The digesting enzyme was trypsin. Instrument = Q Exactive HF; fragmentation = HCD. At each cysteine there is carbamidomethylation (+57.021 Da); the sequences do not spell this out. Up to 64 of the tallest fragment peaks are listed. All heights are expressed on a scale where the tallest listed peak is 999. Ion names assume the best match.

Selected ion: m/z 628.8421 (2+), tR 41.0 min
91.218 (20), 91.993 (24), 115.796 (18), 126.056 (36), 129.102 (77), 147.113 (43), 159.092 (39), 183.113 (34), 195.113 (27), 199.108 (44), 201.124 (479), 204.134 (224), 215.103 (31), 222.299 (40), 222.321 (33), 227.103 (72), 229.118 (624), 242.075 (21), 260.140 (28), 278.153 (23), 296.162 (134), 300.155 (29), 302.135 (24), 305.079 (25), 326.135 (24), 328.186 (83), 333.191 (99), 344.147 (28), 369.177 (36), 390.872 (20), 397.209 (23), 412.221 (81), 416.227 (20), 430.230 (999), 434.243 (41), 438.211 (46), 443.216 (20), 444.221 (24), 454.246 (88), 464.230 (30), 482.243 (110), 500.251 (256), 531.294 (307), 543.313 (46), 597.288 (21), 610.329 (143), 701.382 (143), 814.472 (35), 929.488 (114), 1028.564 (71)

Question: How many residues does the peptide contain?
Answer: Length: 12 residues.

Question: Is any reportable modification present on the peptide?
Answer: No reportable modification.

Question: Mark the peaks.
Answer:
y1	147.113
y2	204.134
y4	430.230
y5	543.313
y7	701.382
y8	814.472
y9	929.488
y10	1028.564
b2	229.118
b3	328.186
b4	443.216
y1-H2O	129.102
y4-H2O	412.221
a2	201.124
int(PE-CO)	199.108
int(VD)	215.103
int(PE)	227.103
int(DLA)	300.155
int(EVD-H2O)	326.135
int(EVD)	344.147
int(IPEG)	397.209

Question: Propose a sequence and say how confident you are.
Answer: VEVDLASIPEGK
How sure: confident

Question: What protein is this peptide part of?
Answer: Cytochrome b-c1 complex subunit Rieske, mitochondrial (SMACR_04732, A0A8S8ZFT7), residues 190 to 201.

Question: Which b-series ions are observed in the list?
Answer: b2, b3 and b4.

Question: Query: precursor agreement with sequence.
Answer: That is an error of +2.9 ppm, since the calculated m/z is 628.8403.

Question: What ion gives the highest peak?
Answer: The peak at m/z 430.230 is assigned to y4, which represents the last 4 residues (PEGK), charge 1+.